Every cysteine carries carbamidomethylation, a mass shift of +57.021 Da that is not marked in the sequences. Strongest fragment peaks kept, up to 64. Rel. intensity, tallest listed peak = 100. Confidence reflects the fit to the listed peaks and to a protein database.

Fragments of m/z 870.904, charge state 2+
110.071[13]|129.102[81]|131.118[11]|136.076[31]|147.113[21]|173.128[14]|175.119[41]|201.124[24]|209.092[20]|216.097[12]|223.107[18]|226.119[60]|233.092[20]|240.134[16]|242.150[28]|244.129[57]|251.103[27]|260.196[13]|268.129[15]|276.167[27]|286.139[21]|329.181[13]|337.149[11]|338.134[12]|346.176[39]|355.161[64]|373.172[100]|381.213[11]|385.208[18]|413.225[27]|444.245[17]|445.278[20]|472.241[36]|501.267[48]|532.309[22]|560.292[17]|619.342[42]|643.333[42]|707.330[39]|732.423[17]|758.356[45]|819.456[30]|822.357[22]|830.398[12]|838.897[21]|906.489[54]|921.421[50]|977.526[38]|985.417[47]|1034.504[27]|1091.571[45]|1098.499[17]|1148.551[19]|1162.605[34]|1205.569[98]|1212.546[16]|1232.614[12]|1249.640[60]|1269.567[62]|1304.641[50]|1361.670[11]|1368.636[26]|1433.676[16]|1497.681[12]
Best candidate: DKEVGNLYDM[+15.9949]FHTR
Confidence: firm
Alternatives: n/a
PTMs: oxidation on M10 | Backbone bonds with an ion: 12 of 13 | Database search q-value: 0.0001 | Observed mass: 1739.793 Da
Annotation: 175.119 is y1; 276.167 is y2; 413.225 is y3; 560.292 is y4; 707.330 is y5; 822.357 is y6; 985.417 is y7; 1098.499 is y8; 1212.546 is y9; 1269.567 is y10; 1368.636 is y11; 1497.681 is y12; 244.129 is b2; 373.172 is b3; 472.241 is b4; 643.333 is y5-CH4SO; 758.356 is y6-CH4SO; 921.421 is y7-CH4SO; 1034.504 is y8-CH4SO; 1148.551 is y9-CH4SO; 1205.569 is y10-CH4SO; 1304.641 is y11-CH4SO; 1433.676 is y12-CH4SO; 226.119 is b2-H2O; 355.161 is b3-H2O; 444.245 is a4; 268.129 is int. EVG-H2O; 286.139 is int. EVG; 110.071 is imm H; 136.076 is imm Y
Apparently also in the isolation window: YSLQSANASSLSSGQLK [z=2] - 147.113 is y1; 251.103 is b2; 260.196 is y2; 445.278 is y4; 532.309 is y5; 619.342 is y6; 732.423 is y7; 819.456 is y8; 906.489 is y9; 977.526 is y10; 1091.571 is y11; 1162.605 is y12; 1249.640 is y13

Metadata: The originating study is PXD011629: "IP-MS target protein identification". Sample details: material: SDS-PAGE gel band of immunoprecipitate; treatment: immunoprecipitation with monoclonal antibody; extract: antibody pull-down, in-gel digest. Proteins were cut into peptides with trypsin. Precursors were fragmented using HCD.